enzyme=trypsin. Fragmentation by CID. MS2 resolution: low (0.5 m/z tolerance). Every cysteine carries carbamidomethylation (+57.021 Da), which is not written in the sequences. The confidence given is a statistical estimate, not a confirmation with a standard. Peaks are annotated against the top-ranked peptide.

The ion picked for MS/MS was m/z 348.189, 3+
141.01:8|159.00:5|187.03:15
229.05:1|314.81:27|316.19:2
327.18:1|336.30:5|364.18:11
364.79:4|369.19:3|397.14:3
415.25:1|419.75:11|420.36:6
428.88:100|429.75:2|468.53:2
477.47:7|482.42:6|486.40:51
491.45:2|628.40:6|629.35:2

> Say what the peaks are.
628.40 is y5, 314.81 is y5^2, 364.18 is y6^2, 428.88 is y7^2, 486.40 is y8^2, 187.03 is b2, 316.19 is b3, 415.25 is b4, 419.75 is y7-H2O^2, 477.47 is y8-H2O^2, 397.14 is b4-H2O, 629.35 is y5+i

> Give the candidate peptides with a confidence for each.
ADEVPVREK
Confidence: 0.99